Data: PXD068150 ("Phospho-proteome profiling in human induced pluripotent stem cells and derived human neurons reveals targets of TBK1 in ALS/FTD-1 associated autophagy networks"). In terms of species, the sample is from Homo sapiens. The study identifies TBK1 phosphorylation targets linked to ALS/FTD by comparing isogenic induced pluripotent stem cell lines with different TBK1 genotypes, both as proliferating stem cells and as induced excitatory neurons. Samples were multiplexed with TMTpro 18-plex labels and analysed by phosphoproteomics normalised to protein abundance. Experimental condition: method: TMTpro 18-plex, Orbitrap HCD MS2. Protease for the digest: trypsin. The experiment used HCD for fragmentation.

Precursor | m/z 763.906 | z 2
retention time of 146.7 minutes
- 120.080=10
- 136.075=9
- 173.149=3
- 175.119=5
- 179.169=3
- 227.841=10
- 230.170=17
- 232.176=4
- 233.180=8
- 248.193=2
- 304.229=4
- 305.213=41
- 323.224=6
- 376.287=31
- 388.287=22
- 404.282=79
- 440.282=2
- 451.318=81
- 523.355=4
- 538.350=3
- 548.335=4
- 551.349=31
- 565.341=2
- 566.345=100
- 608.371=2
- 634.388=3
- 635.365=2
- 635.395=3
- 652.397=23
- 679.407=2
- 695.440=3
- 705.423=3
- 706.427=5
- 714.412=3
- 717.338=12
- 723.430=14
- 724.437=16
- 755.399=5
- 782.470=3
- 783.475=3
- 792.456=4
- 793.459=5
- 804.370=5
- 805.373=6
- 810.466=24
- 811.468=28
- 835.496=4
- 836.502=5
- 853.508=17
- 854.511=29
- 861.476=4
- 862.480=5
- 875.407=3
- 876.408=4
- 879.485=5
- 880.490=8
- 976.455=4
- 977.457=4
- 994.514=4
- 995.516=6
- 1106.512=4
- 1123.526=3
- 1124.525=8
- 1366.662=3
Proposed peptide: (+304.21)-VFTASC(+47.98)DK(+304.21)
Estimated confidence: good
Close rivals: none
Mods: a TMTpro tag on the N-terminus, trioxidation on C6 and a TMTpro tag on K8 | Molecular formula: C53[13C]14H109N11[15N]4O22S | Matched intensity: 64% | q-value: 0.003 | Protein's organism: Homo sapiens
Peak identities:
m/z 120.08: imm F
m/z 305.21: cleaved tag
m/z 376.29: a1
m/z 404.28: b1
m/z 451.32: y1
m/z 523.36: a2
m/z 548.34: y2-H2O
m/z 551.35: b2
m/z 566.35: y2
m/z 634.39: b3-H2O
m/z 652.40: b3
m/z 695.44: a4
m/z 705.42: b4-H2O
m/z 717.34: y3
m/z 723.43: b4
m/z 782.47: a5
m/z 792.46: b5-H2O
m/z 804.37: y4
m/z 805.37: y4 M+1
m/z 810.47: b5
m/z 875.41: y5
m/z 976.46: y6
m/z 977.46: y6 M+1
m/z 1123.53: y7